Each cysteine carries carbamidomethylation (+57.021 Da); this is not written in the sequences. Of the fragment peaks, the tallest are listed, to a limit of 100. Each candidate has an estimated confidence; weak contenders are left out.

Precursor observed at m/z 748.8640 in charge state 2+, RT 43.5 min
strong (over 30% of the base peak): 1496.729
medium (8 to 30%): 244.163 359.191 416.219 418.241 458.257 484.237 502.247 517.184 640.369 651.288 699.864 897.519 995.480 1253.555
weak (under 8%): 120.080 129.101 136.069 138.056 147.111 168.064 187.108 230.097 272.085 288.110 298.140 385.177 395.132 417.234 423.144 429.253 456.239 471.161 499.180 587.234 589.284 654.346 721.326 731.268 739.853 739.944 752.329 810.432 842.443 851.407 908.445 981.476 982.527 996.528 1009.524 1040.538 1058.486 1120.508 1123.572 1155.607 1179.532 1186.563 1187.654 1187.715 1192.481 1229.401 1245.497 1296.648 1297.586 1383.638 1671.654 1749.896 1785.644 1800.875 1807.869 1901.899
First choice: LSDSVSGLT[Phospho]VVDPK
Confidence: 99%
Could also be: none
Chemical formula: C61H106N15O26P; Theoretical neutral mass: 1495.7171 Da; Backbone bonds with an ion: 8 of 13; Precursor neutral mass: 1495.713 Da; Residues whose order the peaks leave open: S2-V5, L8-V10
Assigned peaks: 129.10 y1-H2O, 147.11 y1, 244.16 y2, 298.14 b3-H2O, 359.19 y3, 385.18 b4-H2O, 458.26 y4, 484.24 b5-H2O, 502.25 b5, 589.28 b6, 640.37 y6-H3PO4, 699.86 parent-H3PO4 2+, 721.33 y6-NH3, 739.85 parent-H2O 2+, 851.41 y7, 897.52 y9-H3PO4, 908.45 y8, 995.48 y9, 1040.54 b11-H3PO4, 1120.51 b11-H2O, 1155.61 b12-H3PO4, 1253.56 b12, 1383.64 y13

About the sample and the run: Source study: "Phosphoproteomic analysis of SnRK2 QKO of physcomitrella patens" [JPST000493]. Sample details: organism: Physcomitrella patens. The peptides result from digestion with trypsin. MS used: TripleTOF 5600.